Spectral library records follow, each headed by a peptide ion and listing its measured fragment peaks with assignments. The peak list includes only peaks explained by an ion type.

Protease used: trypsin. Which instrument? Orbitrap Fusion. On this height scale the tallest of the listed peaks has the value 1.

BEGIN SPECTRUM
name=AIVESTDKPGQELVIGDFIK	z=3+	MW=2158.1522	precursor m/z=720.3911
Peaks
{157.133, 1.00} <a2>;{185.128, 0.67} <b2>;{185.165, 0.12} <internal-IV-CO>;{201.123, 0.23} <internal-VE-CO>;{213.160, 0.07} <internal-IV>;{229.118, 0.31} <internal-VE>;{244.130, 0.14} <internal-DK>;{258.108, 0.17} <internal-QE>;{284.196, 0.24} <b3>;{316.150, 0.08} <internal-VES>
{407.265, 0.13} <y3>;{413.239, 0.08} <b4>;{525.266, 0.08} <internal-PGQEL>;{579.314, 0.32} <y5>;{624.333, 0.07} <internal-PGQELV>;{658.370, 0.09} <y12 2+>;{692.397, 0.57} <y6>;{714.390, 0.13} <prec-H2O 3+>;{722.414, 0.16} <y13 2+>;{779.926, 0.12} <y14 2+>
{791.468, 0.34} <y7>;{830.452, 0.32} <y15 2+>;{864.966, 0.08} <y16-H2O 2+>;{865.459, 0.17} <y16-NH3 2+>;{873.970, 0.96} <y16 2+>;{904.547, 0.14} <y8>;{929.487, 0.36} <y17-H2O 2+>;{938.490, 0.88} <y17 2+>;{979.510, 0.09} <y18-NH3 2+>;{988.024, 0.93} <y18 2+>
{1315.727, 0.60} <y12>
END SPECTRUM
P(correct): 99%

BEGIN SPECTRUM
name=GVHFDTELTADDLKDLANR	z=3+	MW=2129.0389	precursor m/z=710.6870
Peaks
{175.118, 0.10} <y1>;{257.138, 0.06} <internal-HF-CO>;{276.144, 0.24} <b3-H2O>;{285.134, 0.06} <internal-HF>;{294.154, 0.42} <b3>;{358.706, 0.12} <y6 2+>;{360.196, 0.10} <y3>;{413.229, 0.07} <a4>;{415.245, 0.18} <y7 2+>;{441.223, 0.08} <b4>
{450.221, 0.05} <b8 2+>;{472.762, 0.13} <y8 2+>;{473.278, 0.29} <y4>;{491.733, 0.06} <b9-H2O 2+>;{556.257, 0.05} <b5>;{565.792, 0.11} <y10 2+>;{588.309, 0.41} <y5>;{616.317, 0.12} <y11 2+>;{658.656, 1.00} <y17 3+>;{672.854, 0.09} <y12 2+>
{704.685, 0.12} <prec-H2O 3+>;{716.403, 0.24} <y6>;{737.376, 0.05} <y13 2+>;{786.343, 0.10} <b7>;{787.900, 0.14} <y14 2+>;{829.488, 0.12} <y7>;{836.424, 0.06} <y15-H2O 2+>;{845.417, 0.48} <y15 2+>;{899.419, 0.14} <b8>;{909.942, 0.05} <y16-H2O 2+>
{918.951, 0.72} <y16 2+>;{944.511, 0.12} <y8>;{987.474, 0.10} <y17 2+>;{1059.538, 0.20} <y9>;{1130.575, 0.17} <y10>;{1231.629, 0.18} <y11>;{1301.558, 0.11} <b12>
END SPECTRUM
P(correct): 99%

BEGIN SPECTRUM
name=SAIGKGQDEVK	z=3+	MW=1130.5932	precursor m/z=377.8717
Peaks
{129.102, 0.72} <y1-H2O>;{130.086, 0.16} <y1-NH3>;{131.081, 1.00} <a2>;{143.118, 0.04} <internal-IG-CO>;{147.113, 0.29} <y1>;{157.133, 0.35} <internal-AI-CO>;{159.076, 0.27} <b2>;{171.112, 0.03} <internal-IG>;{185.128, 0.13} <internal-AI>;{186.087, 0.02} <internal-GQ>
{186.123, 0.26} <internal-GK>;{228.170, 0.04} <y2-H2O>;{245.077, 0.04} <internal-DE>;{246.181, 0.27} <y2>;{301.115, 0.03} <internal-GQD>;{344.147, 0.02} <internal-DEV>;{357.214, 0.07} <y3-H2O>;{375.224, 0.06} <y3>;{393.703, 0.06} <y7-NH3 2+>;{402.217, 0.18} <y7 2+>
{422.217, 0.02} <y8-NH3 2+>;{429.209, 0.03} <internal-KGQD>;{430.157, 0.07} <internal-GQDE>;{430.727, 0.65} <y8 2+>;{478.262, 0.02} <y9-H2O 2+>;{487.270, 0.28} <y9 2+>;{490.251, 0.07} <y4>;{522.786, 0.04} <y10 2+>;{618.308, 0.03} <y5>;{657.319, 0.04} <y6-H2O>
{658.308, 0.03} <y6-NH3>;{675.330, 0.78} <y6>;{803.424, 0.09} <y7>;{842.433, 0.03} <y8-H2O>;{843.426, 0.02} <y8-NH3>;{860.444, 0.37} <y8>
END SPECTRUM
P(correct): 99%

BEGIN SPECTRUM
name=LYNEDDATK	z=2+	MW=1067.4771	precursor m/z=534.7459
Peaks
{129.102, 0.16} <y1-H2O>;{130.086, 0.04} <y1-NH3>;{136.075, 0.49} <imm Y>;{147.112, 0.09} <y1>;{248.160, 0.05} <y2>;{249.159, 0.85} <a2>;{277.154, 0.16} <b2>;{319.197, 0.07} <y3>;{434.222, 0.07} <y4>;{478.198, 0.03} <y8 2+>
{549.251, 0.07} <y5>;{678.293, 0.14} <y6>;{775.311, 0.09} <y7-NH3>;{792.334, 1.00} <y7>;{938.375, 0.04} <y8-NH3>;{955.396, 0.29} <y8>
END SPECTRUM
P(correct): 99%

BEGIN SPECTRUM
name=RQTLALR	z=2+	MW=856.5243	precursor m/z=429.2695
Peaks
{112.087, 0.06} <imm R-NH3>;{157.108, 0.13} <y1-H2O>;{157.133, 0.01} <internal-LA-CO>;{158.092, 0.13} <y1-NH3>;{175.119, 0.52} <y1>;{185.128, 0.01} <internal-LA>;{250.152, 0.01} <b4 2+>;{268.141, 0.03} <b2-NH3>;{271.176, 0.09} <y2-NH3>;{285.167, 0.02} <b2>
{285.673, 0.02} <b5 2+>;{288.202, 0.02} <y2>;{342.213, 0.05} <b6 2+>;{359.239, 0.02} <y3>;{386.214, 0.04} <b3>;{420.264, 0.08} <prec-H2O 2+>;{420.756, 1.00} <prec-NH3 2+>;{471.302, 0.02} <a4>;{472.323, 0.04} <y4>;{482.271, 0.02} <b4-NH3>
{499.298, 0.09} <b4>;{542.339, 0.05} <a5>;{553.308, 0.08} <b5-NH3>;{570.335, 0.34} <b5>;{573.371, 0.12} <y5>;{655.423, 0.18} <a6>;{666.392, 0.04} <b6-NH3>;{683.418, 0.26} <b6>;{701.428, 0.20} <y6>
END SPECTRUM
P(correct): 99%